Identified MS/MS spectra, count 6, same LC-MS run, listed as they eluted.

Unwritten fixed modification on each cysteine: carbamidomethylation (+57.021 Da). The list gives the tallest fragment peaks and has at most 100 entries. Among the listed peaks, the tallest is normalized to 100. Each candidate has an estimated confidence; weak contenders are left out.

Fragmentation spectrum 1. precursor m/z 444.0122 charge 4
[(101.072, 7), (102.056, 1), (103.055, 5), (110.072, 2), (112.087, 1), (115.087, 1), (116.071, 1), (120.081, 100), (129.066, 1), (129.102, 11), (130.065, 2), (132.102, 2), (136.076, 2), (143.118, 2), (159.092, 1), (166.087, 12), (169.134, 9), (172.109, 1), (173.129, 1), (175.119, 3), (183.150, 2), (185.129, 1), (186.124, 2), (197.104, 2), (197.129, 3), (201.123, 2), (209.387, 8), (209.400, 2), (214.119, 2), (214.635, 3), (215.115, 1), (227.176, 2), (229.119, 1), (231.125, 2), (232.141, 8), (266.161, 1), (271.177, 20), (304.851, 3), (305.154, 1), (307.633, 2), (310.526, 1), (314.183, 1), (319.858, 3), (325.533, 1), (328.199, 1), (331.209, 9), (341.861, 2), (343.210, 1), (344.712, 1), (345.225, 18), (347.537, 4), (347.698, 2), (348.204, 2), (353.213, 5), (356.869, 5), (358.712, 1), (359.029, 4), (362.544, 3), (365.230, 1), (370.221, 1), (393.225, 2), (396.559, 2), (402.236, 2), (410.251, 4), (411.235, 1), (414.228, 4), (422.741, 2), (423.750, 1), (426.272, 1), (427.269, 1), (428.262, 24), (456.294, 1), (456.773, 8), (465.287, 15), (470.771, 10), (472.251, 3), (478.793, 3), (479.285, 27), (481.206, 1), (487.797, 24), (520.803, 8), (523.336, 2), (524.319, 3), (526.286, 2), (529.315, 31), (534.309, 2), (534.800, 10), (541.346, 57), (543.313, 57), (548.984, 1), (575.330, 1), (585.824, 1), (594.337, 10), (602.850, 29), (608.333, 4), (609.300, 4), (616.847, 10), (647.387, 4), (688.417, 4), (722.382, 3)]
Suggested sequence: KTRSSRAGLQFPVGRI (firm, 99%)
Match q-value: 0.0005; Measured neutral mass: 1772.020 Da
Annotated peaks: 101.072 Imm-Q, 112.087 Imm-R-NH3, 120.081 Imm-F, 129.066 AG internal, 132.102 y1, 169.134 PV-CO internal, 197.129 PV internal, 271.177 y5++, 319.858 b9+++, 328.199 y3-NH3, 344.712 y6++, 345.225 y3, 358.712 b6++, 362.544 b10+++, 410.251 PVGR internal, 414.228 b8-NH3++, 422.741 b8++, 427.269 y4-NH3, 456.773 y8-NH3++, 465.287 y8++, 470.771 b9-NH3++, 479.285 b9++, 520.803 y10-NH3++, 524.319 y5-NH3, 529.315 y10++, 534.309 b10-H2O++, 534.800 b10-NH3++, 541.346 y5, 543.313 b10++, 548.984 y15+++, 608.333 b11-NH3++, 616.847 b11++, 688.417 y6

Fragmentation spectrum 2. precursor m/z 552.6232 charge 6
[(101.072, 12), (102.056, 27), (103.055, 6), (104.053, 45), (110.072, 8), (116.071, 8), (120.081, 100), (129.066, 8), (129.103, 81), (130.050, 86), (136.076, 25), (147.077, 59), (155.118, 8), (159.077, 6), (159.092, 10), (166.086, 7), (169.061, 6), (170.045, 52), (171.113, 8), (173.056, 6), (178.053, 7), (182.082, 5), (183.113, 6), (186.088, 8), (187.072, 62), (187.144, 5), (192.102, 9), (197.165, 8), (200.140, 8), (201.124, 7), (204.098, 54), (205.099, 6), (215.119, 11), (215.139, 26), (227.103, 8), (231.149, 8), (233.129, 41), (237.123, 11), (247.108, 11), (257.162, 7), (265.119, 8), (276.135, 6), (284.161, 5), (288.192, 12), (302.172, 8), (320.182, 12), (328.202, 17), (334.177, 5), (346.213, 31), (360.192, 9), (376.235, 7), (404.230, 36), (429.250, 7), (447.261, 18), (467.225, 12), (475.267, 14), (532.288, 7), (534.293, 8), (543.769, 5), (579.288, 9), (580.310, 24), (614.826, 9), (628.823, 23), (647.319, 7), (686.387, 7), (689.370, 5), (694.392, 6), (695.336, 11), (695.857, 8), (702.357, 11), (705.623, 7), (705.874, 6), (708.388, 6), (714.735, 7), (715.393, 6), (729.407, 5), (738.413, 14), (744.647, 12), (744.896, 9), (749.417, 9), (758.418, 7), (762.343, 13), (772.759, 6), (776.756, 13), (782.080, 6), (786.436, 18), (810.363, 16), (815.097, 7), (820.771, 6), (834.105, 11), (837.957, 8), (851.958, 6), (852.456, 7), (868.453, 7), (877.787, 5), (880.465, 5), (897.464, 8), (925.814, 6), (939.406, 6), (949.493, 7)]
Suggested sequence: KAGFAGDDAPRAVFPSIVGRPRHQGVMVGMGQ isolated at M+2 (good, 90%)
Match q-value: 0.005; Measured neutral mass: 3309.696 Da (M+2 peak)
Annotated peaks: 101.072 Imm-Q, 104.053 Imm-M, 110.072 Imm-H, 120.081 Imm-F, 129.066 y1-H2O, 130.050 y1-NH3, 147.077 y1, 183.113 b2-NH3, 186.088 y2-H2O, 187.072 y2-NH3, 200.140 b2, 204.098 y2, 257.162 b3, 276.135 AGF internal, 376.235 a4, 404.230 b4, 475.267 b5, 532.288 b6, 543.769 b11++, 579.288 b12++, 628.823 b13++, 647.319 b7, 702.357 b14++, 762.343 b8

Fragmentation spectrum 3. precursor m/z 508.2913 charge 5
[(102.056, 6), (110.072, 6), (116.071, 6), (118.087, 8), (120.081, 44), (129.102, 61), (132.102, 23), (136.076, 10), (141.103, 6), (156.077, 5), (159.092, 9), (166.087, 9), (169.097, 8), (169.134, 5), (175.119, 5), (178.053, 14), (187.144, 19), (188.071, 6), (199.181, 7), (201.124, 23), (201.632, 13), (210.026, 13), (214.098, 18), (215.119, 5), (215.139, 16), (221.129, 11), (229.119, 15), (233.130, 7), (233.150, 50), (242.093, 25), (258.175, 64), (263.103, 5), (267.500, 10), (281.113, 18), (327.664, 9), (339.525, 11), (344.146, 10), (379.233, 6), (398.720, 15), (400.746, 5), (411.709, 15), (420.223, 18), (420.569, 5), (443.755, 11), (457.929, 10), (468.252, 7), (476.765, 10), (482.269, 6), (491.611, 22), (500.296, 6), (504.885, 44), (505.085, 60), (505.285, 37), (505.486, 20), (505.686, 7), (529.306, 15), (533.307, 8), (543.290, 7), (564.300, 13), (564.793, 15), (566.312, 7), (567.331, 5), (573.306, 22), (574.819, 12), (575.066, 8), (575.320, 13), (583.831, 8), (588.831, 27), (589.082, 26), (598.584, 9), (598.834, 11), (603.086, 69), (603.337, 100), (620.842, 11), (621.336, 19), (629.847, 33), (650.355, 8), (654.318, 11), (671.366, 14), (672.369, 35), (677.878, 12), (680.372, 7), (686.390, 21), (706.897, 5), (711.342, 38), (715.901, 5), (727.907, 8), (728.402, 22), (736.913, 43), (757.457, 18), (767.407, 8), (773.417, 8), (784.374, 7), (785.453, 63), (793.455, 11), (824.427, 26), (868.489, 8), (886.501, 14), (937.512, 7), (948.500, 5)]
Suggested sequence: KGPVREGDILTLLESEREARRL (good, 90%)
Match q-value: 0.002; Measured neutral mass: 2536.420 Da
Annotated peaks: 102.056 Imm-E, 132.102 y1, 169.097 b2-NH3, 258.175 y4++, 267.500 y6+++, 339.525 y8+++, 400.746 y6++, 411.709 b8-NH3++, 420.223 b8++, 457.929 y11+++, 468.252 b9-NH3++, 476.765 b9++, 491.611 y12+++, 504.885 parent-NH3^5, 505.085 parent-NH3^5 13C, 505.285 parent-NH3^5 13C2, 505.486 parent-NH3^5 13C3, 529.306 y13+++, 533.307 b10++, 564.300 y9-H2O++, 564.793 y9-NH3++, 573.306 y9++, 575.320 b11-NH3++, 583.831 b11++, 620.842 y10-H2O++, 621.336 y10-NH3++, 629.847 y10++, 654.318 PVREGD internal, 677.878 y11-NH3++, 686.390 y11++, 727.907 y12-H2O++, 728.402 y12-NH3++, 736.913 y12++, 793.455 y13++

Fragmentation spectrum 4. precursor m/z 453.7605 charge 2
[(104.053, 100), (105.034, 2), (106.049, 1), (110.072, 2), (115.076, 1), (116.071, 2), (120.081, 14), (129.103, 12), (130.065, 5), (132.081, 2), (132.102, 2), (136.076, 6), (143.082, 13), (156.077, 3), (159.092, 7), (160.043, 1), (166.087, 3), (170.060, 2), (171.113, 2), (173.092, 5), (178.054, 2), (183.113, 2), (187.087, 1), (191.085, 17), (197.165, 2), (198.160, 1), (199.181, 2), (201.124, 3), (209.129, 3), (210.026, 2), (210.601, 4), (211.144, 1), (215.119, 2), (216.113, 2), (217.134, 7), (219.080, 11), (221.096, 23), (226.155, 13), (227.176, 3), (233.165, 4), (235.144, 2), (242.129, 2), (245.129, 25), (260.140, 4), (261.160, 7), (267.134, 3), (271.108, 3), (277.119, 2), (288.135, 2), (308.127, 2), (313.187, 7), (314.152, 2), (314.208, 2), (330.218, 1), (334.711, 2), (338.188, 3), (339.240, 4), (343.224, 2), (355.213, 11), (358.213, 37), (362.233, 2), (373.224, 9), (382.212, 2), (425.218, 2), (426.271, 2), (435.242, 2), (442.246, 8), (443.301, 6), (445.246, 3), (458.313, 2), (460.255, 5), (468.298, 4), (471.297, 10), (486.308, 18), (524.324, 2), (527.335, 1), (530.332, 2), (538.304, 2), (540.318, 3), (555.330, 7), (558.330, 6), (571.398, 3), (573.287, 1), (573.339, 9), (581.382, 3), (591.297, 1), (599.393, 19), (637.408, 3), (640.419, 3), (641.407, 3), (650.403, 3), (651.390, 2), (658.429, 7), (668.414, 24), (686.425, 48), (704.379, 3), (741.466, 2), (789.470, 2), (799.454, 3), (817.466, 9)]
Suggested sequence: KPFLLSMA (firm, 99%)
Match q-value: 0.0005; Measured neutral mass: 905.506 Da
Annotated peaks: 104.053 Imm-M, 120.081 Imm-F, 183.113 LS-H2O internal, 191.085 SM-CO internal, 198.160 a2, 199.181 LL-CO internal, 201.124 LS internal, 209.129 b2-NH3, 217.134 PF-CO internal, 219.080 SM internal, 221.096 y2, 226.155 b2, 227.176 LL internal, 233.165 FL-CO internal, 235.144 b4-NH3++, 245.129 PF internal, 261.160 FL internal, 308.127 y3, 314.208 LLS internal, 334.711 b6-H2O++, 355.213 b3-H2O, 358.213 PFL internal, 373.224 b3, 445.246 parent-NH3++, 458.313 a4, 468.298 b4-H2O, 471.297 PFLL internal, 486.308 b4, 558.330 PFLLS internal, 571.398 a5, 581.382 b5-H2O, 599.393 b5, 658.429 a6, 668.414 b6-H2O, 686.425 b6, 789.470 a7, 799.454 b7-H2O, 817.466 b7

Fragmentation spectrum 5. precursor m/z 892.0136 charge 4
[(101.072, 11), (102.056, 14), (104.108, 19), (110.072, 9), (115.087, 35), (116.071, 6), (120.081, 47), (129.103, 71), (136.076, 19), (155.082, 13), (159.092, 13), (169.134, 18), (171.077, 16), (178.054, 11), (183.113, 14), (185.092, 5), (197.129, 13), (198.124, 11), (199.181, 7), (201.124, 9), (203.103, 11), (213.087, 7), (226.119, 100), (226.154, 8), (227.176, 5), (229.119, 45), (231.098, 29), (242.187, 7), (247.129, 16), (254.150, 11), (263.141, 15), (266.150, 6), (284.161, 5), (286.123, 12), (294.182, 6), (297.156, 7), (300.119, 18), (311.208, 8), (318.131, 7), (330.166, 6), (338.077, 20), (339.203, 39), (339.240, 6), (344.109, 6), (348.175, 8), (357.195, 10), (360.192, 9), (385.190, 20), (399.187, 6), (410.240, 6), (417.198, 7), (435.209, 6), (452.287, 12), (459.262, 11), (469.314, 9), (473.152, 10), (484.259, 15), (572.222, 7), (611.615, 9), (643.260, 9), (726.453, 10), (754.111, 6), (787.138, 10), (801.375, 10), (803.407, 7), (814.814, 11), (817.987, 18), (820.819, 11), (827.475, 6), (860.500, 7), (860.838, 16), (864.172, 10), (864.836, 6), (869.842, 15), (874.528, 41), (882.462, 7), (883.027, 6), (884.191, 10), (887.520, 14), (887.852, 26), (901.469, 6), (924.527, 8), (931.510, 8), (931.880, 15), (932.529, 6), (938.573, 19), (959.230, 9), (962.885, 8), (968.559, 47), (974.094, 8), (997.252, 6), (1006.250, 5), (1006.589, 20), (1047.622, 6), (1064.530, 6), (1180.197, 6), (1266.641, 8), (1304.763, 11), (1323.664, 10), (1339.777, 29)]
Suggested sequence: KIGGIGTVPVGRVETGILKPGMVVTFAPQILSTEV isolated at M+1 (good, 90%)
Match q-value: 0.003; Measured neutral mass: 3564.025 Da (M+1 peak)
Annotated peaks: 101.072 Imm-Q, 102.056 Imm-E, 120.081 Imm-F, 226.154 b5-H2O++, 229.119 y2-H2O, 242.187 b2, 247.129 y2, 254.150 PVG internal, 286.123 PGM internal, 297.156 APQ internal, 300.119 STE-H2O internal, 318.131 STE internal, 330.166 y3-H2O, 339.203 b4-NH3, 339.240 LKP internal, 348.175 y3, 385.190 PGMV internal, 410.240 APQI internal, 417.198 y4-H2O, 435.209 y4, 452.287 b5-NH3, 469.314 b5, 484.259 PGMVV internal, 726.453 b8, 754.111 b23+++, 787.138 b24+++, 817.987 b17++, 820.819 b25+++, 869.842 b26+++, 874.528 b18++, 938.573 b19++, 968.559 b29+++, 1006.250 b30+++, 1006.589 b30+++ 13C, 1180.197 b24++, 1339.777 b27++

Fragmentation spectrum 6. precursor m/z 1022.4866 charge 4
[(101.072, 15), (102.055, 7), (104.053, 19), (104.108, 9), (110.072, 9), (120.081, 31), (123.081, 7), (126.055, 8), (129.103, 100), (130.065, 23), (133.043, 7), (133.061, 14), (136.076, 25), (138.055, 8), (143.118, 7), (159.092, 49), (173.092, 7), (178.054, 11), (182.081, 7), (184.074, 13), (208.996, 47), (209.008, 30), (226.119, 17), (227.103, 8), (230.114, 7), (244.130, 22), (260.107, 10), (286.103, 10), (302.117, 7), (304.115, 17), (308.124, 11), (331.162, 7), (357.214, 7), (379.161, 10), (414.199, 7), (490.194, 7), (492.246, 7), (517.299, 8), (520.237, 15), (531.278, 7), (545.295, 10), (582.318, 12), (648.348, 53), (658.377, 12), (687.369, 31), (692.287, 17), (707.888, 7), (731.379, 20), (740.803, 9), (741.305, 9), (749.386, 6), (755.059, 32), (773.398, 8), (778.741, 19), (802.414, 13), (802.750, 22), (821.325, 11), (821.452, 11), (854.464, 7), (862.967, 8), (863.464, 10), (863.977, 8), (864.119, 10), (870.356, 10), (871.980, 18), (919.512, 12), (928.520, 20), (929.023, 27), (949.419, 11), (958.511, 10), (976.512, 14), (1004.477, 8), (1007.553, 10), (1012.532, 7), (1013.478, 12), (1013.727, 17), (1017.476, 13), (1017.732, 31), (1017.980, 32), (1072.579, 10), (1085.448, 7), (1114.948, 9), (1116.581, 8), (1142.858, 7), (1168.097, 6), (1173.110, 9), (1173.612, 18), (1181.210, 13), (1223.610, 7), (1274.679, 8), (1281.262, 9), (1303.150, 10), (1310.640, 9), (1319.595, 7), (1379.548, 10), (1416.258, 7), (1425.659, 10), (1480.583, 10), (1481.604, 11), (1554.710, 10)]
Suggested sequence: KDSTLIMQLLRDNLTLWTSDMQTGDEEKEGDKDSGN isolated at M+3 (good, 90%)
Measured neutral mass: 4085.917 Da (M+3 peak)
Annotated peaks: 101.072 Imm-Q, 102.055 Imm-E, 104.053 Imm-M, 133.061 y1, 159.092 Imm-W, 226.119 b2-H2O, 227.103 b2-NH3, 244.130 b2, 286.103 DST-H2O internal, 304.115 DST internal, 331.162 b3, 414.199 b4-H2O, 490.194 WTSD internal, 517.299 a5, 520.237 y5, 545.295 b5, 658.377 b6, 692.287 y7, 707.888 b12++, 740.803 y14++, 741.305 y14++ 13C, 821.325 y8, 821.452 b14++, 862.967 b15-H2O++, 863.464 b15-NH3++, 870.356 y16++, 871.980 b15++, 919.512 b16-H2O++, 928.520 b16++, 929.023 b16++ 13C, 949.419 y9, 1017.476 parent-NH3++++, 1017.732 parent-NH3++++ 13C, 1017.980 parent-NH3++++ 13C2, 1114.948 y20++, 1142.858 y30+++, 1173.110 b20++, 1173.612 b20++ 13C, 1379.548 y13, 1480.583 y14

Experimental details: Origin (species): Macrostomum lignano. The study identifies the proteins behind temporary adhesion in the flatworm Macrostomum lignano. Adhesive footprints from intact and tail-amputated worms, deglycosylated tail tissue, and lectin PNA pull-downs with blocked-lectin controls were analysed by LC-MS/MS after digestion with different proteases. Sample details: strain: DV1; material: tail tissue; extract: deglycosylated. Protease used: Lys-N. MS2 spectra: HCD, acquired on Q Exactive.